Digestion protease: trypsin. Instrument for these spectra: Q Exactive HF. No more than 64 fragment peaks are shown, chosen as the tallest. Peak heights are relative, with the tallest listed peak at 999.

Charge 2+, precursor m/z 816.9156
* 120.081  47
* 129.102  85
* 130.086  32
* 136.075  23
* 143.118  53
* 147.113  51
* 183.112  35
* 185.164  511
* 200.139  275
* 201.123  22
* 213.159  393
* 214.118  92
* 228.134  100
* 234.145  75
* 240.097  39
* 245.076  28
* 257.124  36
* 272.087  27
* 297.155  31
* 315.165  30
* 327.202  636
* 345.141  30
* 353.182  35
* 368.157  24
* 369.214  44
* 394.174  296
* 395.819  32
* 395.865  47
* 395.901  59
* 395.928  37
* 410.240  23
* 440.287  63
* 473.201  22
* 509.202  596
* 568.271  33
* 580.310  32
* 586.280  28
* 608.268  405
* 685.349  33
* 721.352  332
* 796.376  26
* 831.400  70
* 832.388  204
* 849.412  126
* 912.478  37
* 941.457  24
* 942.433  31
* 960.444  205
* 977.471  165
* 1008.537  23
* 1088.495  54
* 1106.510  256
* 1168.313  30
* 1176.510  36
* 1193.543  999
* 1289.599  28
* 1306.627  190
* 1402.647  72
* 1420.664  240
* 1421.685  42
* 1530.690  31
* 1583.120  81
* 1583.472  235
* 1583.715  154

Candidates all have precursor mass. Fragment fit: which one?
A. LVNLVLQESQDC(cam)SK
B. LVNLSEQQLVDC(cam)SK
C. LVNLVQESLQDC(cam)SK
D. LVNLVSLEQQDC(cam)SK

B; LVNLSEQQLVDC(cam)SK.

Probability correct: 0.99
Annotated peaks:
- 129.102: y1-H2O
- 130.086: y1-NH3
- 147.113: y1
- 183.112: internal LS-H2O
- 185.164: a2
- 200.139: internal NL-CO
- 201.123: internal LS
- 213.159: b2
- 214.118: internal VN
- 228.134: internal NL
- 234.145: y2
- 257.124: internal QQ
- 297.155: internal NLS-H2O
- 315.165: internal NLS
- 327.202: b3
- 345.141: internal SEQ
- 394.174: y3
- 440.287: b4
- 473.201: internal SEQQ
- 509.202: y4
- 608.268: y5
- 721.352: y6
- 831.400: y7-H2O
- 832.388: y7-NH3
- 849.412: y7
- 912.478: b8
- 960.444: y8-NH3
- 977.471: y8
- 1008.537: b9-NH3
- 1088.495: y9-H2O
- 1106.510: y9
- 1176.510: y10-NH3
- 1193.543: y10
- 1289.599: y11-NH3
- 1306.627: y11
- 1402.647: y12-H2O
- 1420.664: y12